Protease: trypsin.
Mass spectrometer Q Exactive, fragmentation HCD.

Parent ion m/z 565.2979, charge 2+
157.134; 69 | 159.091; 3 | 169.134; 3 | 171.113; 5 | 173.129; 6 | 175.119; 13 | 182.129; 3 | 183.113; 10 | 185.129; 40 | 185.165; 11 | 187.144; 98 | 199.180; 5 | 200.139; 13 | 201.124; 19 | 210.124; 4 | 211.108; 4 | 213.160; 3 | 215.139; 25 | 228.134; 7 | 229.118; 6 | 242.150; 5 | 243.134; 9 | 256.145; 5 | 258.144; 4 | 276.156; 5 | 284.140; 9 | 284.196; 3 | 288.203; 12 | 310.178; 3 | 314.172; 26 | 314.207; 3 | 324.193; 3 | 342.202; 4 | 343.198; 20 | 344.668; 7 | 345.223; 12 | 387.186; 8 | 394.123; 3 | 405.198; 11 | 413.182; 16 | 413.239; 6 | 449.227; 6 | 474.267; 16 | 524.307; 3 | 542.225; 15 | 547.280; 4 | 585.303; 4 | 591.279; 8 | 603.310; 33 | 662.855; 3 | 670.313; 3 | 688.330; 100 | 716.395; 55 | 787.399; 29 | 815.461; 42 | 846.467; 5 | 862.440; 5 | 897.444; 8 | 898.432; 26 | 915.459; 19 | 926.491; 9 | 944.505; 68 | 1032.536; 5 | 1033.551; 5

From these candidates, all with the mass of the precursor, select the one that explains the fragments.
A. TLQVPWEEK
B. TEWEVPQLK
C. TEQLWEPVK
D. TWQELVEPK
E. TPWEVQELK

A: TLQVPWEEK. How many b and y ions does each candidate match? 9 for A, 0 for B, 0 for C, 0 for D and 0 for E.

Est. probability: 0.99
Ions assigned: 688.330 = y5; 187.144 = a2; 787.399 = y6; 898.432 = y7-NH3; 215.139 = b2; 343.198 = b3; 915.459 = y7; 413.182 = internal PWE; 542.225 = internal PWEE; 405.198 = y3; 591.279 = y4; 897.444 = y7-H2O; 387.186 = y3-H2O; 344.668 = y5²⁺; 449.227 = y7-H2O²⁺; 276.156 = y2; 258.144 = y2-H2O; 159.091 = immonium W
Probably mixed in: AIEVLEEGIR, charge 2, m/z 564.82; its peaks: 175.119 = y1; 185.129 = b2; 288.203 = y2; 314.172 = b3; 345.223 = y3; 413.239 = b4; 474.267 = y4; 603.310 = y5; 716.395 = y6; 815.461 = y7; 944.505 = y8